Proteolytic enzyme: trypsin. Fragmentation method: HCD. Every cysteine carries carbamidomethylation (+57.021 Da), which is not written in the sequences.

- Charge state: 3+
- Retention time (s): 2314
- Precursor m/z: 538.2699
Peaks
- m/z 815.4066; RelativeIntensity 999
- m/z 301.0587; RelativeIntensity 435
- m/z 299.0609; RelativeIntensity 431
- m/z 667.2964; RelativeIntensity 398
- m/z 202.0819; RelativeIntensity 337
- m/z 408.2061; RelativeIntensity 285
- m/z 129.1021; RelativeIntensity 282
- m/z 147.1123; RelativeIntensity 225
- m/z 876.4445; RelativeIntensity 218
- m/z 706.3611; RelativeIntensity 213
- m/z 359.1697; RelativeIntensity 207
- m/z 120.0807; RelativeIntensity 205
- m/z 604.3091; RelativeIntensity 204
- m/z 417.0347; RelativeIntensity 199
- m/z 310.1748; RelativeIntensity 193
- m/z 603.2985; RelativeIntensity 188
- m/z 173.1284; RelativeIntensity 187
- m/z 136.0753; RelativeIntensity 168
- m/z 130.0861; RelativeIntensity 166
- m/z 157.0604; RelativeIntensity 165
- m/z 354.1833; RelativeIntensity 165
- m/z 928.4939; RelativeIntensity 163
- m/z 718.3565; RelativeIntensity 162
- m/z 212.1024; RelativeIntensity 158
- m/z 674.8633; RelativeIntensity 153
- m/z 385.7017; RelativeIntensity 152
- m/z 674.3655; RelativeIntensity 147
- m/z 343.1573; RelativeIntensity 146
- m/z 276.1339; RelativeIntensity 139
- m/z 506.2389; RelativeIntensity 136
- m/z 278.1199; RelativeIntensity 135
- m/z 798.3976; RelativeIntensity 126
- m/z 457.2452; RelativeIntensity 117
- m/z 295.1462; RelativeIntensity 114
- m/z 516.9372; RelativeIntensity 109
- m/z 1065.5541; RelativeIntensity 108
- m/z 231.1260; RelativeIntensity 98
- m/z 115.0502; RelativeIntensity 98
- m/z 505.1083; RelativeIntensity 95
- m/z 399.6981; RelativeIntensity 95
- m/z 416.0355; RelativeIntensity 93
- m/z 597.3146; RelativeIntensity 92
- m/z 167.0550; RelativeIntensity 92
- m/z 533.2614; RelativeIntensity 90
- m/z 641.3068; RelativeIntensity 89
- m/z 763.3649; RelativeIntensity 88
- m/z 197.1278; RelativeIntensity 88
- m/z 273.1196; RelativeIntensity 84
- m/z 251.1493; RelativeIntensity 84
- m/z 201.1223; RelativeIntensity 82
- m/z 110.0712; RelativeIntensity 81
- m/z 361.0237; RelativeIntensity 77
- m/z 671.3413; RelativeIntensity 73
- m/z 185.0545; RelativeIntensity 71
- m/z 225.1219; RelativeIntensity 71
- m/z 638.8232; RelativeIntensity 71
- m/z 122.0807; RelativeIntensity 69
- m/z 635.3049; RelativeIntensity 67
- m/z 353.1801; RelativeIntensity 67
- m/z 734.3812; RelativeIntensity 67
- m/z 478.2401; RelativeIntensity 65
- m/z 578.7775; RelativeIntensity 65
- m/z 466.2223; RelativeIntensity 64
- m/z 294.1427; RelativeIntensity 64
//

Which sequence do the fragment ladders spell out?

The precursor sits at m/z 538.2699 with charge 3+, so the neutral mass is 1611.788 Da.

In the y series, reading runs from the C-terminus and begins at water plus a proton (19.018):
y1 147.1123: +128.0945 = K
y2 310.1748: +163.0625 = Y
y3 457.2452: +147.0704 = F
y4 604.3091: +147.0639 = F
y5 718.3565: +114.0474 = N
y6 815.4066: +97.0501 = P
y7 928.4939: +113.0873 = L/I
y8 1065.5541: +137.0602 = H
The last y ion falls 547.24 short of MH+, which corresponds to an unread stretch

The b series is read from the N-terminus and starts from a proton (1.007):
b2 202.0819: +201.0746 = a gap that could be N + S
b3 273.1196: +71.0377 = A
b? 798.3976: +525.2780 = an unread stretch

Given the precursor mass, the b ion at 273.1196 and the y ion at 1065.5541 break bonds that are 275.13 apart: a gap that could be F + Q, or K + M(+15.99)

Together the steps give [201.0746]A[275.13]HLPNFFYK, with each open stretch written as its mass. L is written for L/I.

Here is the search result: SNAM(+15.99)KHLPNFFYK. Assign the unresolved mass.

- SN: calculated 201.075, observed 201.0746
- M(+15.99)K: calculated 275.130, observed 275.13
The peptide's calculated mass is 1611.787 Da.

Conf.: very strong
Peak assignments:
| m/z | ion |
|---|---|
| 147.1123 | y1 |
| 310.1748 | y2 |
| 457.2452 | y3 |
| 604.3091 | y4 |
| 718.3565 | y5 |
| 815.4066 | y6 |
| 408.2061 | y6 2+ |
| 928.4939 | y7 |
| 1065.5541 | y8 |
| 706.3611 | y11 2+ |
| 202.0819 | b2 |
| 273.1196 | b3 |
| 343.1573 | b6 2+ |
| 798.3976 | b7 |
| 399.6981 | b7 2+ |
| 578.7775 | b10 2+ |
| 129.1021 | y1-H2O |
| 130.0861 | y1-NH3 |
| 294.1427 | y4-NH3 2+ |
| 674.3655 | y11-CH4SO 2+ |
| 185.0545 | b2-NH3 |
| 667.2964 | b6-H2O |
| 516.9372 | precursor-CH4SO 3+ |
| 212.1024 | internal PN |
| 251.1493 | internal HL |
| 295.1462 | internal FF |
| 359.1697 | internal PNF |
| 506.2389 | internal PNFF |
| 110.0712 | imm H |
| 120.0807 | imm F |
| 136.0753 | imm Y |
| 674.8633 | y11-CH4SO 2+ 13C |